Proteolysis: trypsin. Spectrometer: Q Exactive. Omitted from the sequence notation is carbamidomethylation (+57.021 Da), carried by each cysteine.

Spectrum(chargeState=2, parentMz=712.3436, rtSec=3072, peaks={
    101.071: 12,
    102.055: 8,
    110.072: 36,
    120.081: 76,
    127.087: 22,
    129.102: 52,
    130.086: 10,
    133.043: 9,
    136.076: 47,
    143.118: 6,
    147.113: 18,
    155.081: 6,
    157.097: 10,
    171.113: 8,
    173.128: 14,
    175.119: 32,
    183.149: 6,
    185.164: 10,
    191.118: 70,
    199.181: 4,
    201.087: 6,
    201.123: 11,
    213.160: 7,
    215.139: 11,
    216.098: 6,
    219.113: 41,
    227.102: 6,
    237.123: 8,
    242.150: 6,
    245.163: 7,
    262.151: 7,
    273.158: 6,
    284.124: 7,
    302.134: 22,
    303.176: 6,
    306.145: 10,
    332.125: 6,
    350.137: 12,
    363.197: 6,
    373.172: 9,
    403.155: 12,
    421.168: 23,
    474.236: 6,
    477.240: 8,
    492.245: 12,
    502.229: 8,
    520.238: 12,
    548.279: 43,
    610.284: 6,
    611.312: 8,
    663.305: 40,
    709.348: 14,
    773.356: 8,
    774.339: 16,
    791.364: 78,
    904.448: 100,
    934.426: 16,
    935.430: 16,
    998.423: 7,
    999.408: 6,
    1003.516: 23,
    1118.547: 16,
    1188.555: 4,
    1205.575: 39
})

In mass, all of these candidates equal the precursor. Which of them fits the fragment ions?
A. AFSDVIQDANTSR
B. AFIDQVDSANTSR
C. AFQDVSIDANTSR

Answer: A
In terms of matched b and y ions, the counts are 15 for A, 7 for B and 8 for C.

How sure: almost certain, 99%
Fragment ions:
175.12 → y_1
262.15 → y_2
363.20 → y_3
477.24 → y_4
548.28 → y_5
663.31 → y_6
791.36 → y_7
904.45 → y_8
1003.52 → y_9
1118.55 → y_10
1205.58 → y_11
219.11 → b_2
306.15 → b_3
421.17 → b_4
520.24 → b_5
773.36 → y_7-H2O
774.34 → y_7-NH3
1188.56 → y_11-NH3
502.23 → b_5-H2O
191.12 → a_2
492.25 → a_5
185.16 → int(VI-CO)
213.16 → int(VI)
216.10 → int(NT)
242.15 → int(IQ)
284.12 → int(SDV-H2O)
302.13 → int(SDV)
332.13 → int(FSD-H2O)
350.14 → int(FSD)
101.07 → immonium Q
120.08 → immonium F